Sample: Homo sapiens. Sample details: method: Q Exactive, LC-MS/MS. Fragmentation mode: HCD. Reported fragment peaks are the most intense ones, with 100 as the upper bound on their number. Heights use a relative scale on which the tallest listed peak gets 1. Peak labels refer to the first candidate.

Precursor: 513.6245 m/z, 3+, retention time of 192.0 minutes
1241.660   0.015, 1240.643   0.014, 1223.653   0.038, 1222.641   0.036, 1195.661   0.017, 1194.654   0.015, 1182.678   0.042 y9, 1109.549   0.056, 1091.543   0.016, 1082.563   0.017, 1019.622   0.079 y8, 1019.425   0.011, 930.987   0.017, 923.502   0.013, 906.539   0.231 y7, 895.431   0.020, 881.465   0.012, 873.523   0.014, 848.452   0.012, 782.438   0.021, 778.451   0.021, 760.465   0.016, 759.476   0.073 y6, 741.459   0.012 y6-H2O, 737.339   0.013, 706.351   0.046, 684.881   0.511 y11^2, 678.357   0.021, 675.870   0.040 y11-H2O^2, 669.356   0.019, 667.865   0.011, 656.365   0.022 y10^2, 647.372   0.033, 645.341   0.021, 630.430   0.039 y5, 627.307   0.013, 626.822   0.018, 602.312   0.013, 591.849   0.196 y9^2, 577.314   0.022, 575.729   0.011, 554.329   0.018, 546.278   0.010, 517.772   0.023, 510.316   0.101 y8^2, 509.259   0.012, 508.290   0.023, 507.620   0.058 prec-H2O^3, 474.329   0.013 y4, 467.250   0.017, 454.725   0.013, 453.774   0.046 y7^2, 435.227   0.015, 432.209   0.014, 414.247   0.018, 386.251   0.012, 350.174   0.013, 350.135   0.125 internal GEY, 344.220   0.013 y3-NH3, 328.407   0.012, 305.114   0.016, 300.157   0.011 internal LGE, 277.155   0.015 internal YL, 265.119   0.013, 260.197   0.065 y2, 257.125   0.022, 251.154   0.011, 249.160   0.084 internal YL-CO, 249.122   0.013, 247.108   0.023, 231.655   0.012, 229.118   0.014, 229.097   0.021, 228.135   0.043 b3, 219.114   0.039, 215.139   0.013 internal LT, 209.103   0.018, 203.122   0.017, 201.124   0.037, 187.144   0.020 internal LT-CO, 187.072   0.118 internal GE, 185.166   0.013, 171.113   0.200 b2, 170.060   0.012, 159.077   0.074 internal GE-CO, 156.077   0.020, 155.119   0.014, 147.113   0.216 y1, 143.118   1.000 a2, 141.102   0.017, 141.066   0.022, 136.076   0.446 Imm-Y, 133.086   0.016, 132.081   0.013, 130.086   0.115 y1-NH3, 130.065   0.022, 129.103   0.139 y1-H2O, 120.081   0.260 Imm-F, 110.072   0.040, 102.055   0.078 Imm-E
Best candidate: GLGEYLFERLTLK
ID confidence: 99%
PTMs: none; Monoisotopic mass: 1537.8504 Da; Error: +0.8 ppm; From protein: Ferritin light chain (FTL, P02792); Residues: 161-173; Species: Homo sapiens; Precursor neutral mass: 1537.852 Da; Residues whose order the peaks leave open: G1-L2, L10-T11